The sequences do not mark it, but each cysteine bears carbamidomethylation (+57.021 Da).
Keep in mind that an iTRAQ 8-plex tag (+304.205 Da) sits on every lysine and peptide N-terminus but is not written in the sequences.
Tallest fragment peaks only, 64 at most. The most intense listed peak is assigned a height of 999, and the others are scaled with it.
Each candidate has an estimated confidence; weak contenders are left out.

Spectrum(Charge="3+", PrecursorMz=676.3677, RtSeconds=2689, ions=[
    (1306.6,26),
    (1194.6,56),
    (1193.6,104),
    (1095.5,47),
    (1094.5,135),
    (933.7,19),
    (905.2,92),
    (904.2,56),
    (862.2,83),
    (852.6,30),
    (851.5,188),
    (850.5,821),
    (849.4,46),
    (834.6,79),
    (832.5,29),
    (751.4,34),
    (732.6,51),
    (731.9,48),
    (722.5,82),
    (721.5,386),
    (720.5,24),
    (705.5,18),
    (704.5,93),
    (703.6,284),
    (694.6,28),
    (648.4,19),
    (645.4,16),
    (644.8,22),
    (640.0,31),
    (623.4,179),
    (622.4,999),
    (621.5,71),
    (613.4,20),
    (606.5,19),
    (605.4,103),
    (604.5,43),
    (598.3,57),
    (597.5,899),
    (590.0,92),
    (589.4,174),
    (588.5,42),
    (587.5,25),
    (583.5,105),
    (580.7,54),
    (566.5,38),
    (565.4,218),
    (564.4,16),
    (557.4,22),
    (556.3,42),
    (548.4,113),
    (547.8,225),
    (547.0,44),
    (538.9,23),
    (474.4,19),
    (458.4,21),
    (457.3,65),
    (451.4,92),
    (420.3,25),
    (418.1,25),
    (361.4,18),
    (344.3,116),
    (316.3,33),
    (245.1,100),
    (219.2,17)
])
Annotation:
| m/z | ion |
|---|---|
| 420.3 | b1 |
| 451.4 | y1 |
| 538.9 | b7-18^2 |
| 547.8 | b7^2 |
| 565.4 | y2 |
| 566.5 | y2 iso1 |
| 588.5 | b8-18^2 |
| 589.4 | y8^2 |
| 597.5 | b8^2 |
| 604.5 | y3-18 |
| 605.4 | y3-17 |
| 606.5 | y3-17 iso1 |
| 622.4 | y3 |
| 623.4 | y3 iso1 |
| 703.6 | b10^2 or y4-18 |
| 721.5 | y4 |
| 722.5 | y4 iso1 |
| 731.9 | b11^2 |
| 751.4 | b4 |
| 832.5 | b5-18 |
| 834.6 | y5 |
| 850.5 | b5 |
| 851.5 | b5 iso1 |
| 933.7 | y6 |
| 1094.5 | b7 |
| 1095.5 | b7 iso1 |
| 1193.6 | b8 |
| 1194.6 | b8 iso1 |
| 1306.6 | b9 |
Likeliest peptide: DSEDVPM(ox)VLVGNK (confidence 99%)
Calculated monoisotopic mass: 2026.0866 Da | Intensity explained: 76% | Backbone bonds with an ion: 9 of 12 | Source protein: GTPase KRas (Kras, P08644) | Neutral mass: 2026.081 Da

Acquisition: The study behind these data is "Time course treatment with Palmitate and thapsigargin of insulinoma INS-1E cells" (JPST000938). The sample was sourced from Rattus rattus. Sample conditions: material: INS-1E insulinoma cells; strain: INS-1E. The enzyme used for digestion was trypsin. Peptides were fragmented with CID and the spectra were recorded on LTQ Orbitrap Velos. MS2 resolution: low (0.5 m/z tolerance).